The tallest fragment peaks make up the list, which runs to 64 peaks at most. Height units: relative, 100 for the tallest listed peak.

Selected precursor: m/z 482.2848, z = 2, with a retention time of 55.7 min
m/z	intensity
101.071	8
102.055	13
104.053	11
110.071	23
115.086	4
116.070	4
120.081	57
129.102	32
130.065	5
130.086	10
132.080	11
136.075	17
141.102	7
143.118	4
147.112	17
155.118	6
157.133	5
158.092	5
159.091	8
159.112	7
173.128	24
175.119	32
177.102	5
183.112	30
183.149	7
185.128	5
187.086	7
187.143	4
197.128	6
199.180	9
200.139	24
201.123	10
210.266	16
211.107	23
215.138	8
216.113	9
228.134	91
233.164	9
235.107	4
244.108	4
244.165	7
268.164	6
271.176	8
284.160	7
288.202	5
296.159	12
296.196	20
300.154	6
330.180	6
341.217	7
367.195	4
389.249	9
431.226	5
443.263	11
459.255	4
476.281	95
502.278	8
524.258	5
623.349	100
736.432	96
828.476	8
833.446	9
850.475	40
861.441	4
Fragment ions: 175.119 y1 +R; 288.202 y2 +I; 389.249 y3 +T; 476.281 y4 +S; 623.349 y5 +F; 736.432 y6 +L; 850.475 y7 +N; 228.134 b2 +LN; 341.217 b3 +L; 158.092 y1-NH3; 271.176 y2-NH3; 459.255 y4-NH3; 833.446 y7-NH3; 211.107 b2-NH3; 200.139 a2; 187.143 internal-TI-CO; 197.128 internal-TI-H2O; 215.138 internal-TI; 235.107 internal-FS; 120.081 imm. F
First choice: LNLFSTIR
Reliability: near certain
Molecular formula: C44H74N12O12
Theoretical neutral mass: 962.5549 Da
Intensity explained: 59%
Cleavages seen: 7 of 7
From protein: ATPase family AAA domain-containing protein 3-like (LOC116308275, A0A6P8JDE1)
Location: 297-304

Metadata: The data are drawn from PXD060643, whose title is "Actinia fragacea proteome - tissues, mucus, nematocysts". Origin (species): Actinia fragacea. The sample: material: nematocysts; extract: SDT buffer protein extract, trypsin digest. The peptides come from proteins digested with trypsin. The instrument used was Q Exactive HF.